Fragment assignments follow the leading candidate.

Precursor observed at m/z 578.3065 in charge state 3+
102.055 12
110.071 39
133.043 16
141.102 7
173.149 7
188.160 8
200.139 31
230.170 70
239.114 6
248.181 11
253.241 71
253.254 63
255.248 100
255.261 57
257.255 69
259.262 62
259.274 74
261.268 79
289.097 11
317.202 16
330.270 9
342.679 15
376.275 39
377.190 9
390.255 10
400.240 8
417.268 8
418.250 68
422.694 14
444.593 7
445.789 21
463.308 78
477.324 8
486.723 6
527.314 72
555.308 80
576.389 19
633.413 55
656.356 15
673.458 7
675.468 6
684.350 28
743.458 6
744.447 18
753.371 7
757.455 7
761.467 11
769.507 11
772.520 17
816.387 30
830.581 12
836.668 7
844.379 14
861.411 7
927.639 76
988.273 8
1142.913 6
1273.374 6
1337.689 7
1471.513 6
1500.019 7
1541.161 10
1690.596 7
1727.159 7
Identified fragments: y1 (376.275) | y2 (463.308) | y3 (576.389) | y4 (633.413) | y5 (761.467) | b1 (317.202) | b2 (418.250) | b3 (555.308) | b4 (684.350) | b4^2 (342.679) | b5 (844.379) | b5^2 (422.694) | b6^2 (486.723) | y5-18 (743.458) | y5-17 (744.447) | b2-18 (400.240) | a2 (390.255) | a3 (527.314) | a4 (656.356) | a5 (816.387) | imm E (102.055) | imm H (110.071) | imm C(cam) (133.043) | tag ion (230.170)
Leading candidate: [+229.1629]-STHEC[+57.0215]QQGISK[+229.1629] (prob. 99%)
Precursor mass error: -0.2 ppm | Matched intensity: 44% | Order not fixed by the main ion series: none

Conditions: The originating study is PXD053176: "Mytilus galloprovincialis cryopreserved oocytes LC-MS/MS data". The sample was taken from Mytilus galloprovincialis. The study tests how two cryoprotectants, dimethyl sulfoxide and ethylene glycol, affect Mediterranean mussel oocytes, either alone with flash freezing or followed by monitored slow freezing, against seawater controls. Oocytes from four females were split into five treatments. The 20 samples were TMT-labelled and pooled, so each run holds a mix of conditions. Proteins were cut into peptides with trypsin. What were the spectra measured on? LTQ Orbitrap Elite.